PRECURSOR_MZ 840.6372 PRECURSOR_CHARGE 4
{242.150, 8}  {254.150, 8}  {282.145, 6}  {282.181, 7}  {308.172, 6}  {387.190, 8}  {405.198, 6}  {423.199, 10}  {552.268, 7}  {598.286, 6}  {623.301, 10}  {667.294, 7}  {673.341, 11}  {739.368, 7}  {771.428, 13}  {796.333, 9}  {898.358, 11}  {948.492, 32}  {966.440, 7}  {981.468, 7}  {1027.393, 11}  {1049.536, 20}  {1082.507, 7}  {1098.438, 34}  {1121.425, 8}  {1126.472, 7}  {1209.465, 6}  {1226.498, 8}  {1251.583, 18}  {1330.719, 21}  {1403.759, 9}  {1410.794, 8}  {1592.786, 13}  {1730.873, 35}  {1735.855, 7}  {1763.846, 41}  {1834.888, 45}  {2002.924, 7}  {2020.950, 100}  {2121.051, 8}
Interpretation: [+57.0215]-HIDIHPENTHILDGNAADLQAEC[+57.0215]DAFEEK
Confidence: medium, 70%
Not ruled out: nothing close
Fragment matches: 405.198: y3, 552.268: y4, 623.301: y5, 898.358: y7, 1027.393: y8, 1098.438: y9, 1226.498: y10, 308.172: b2, 423.199: b3, 673.341: b5, 1251.583: b10, 1592.786: b13, 1763.846: b15, 1834.888: b16, 2020.950: b18, 387.190: y3-H2O, 1209.465: y10-NH3, 2002.924: b18-H2O, 1735.855: a15, 242.150: int LQ

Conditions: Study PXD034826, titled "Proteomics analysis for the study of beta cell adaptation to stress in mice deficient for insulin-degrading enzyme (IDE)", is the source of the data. Material from Mus musculus was analysed. Experimental condition: strain: NOD; material: pancreatic islets. The peptides result from digestion with trypsin. The mass spectrometer used for acquisition was timsTOF. The peak lists were processed by MaxQuant, which moves fragments of known charge to their 1+ m/z.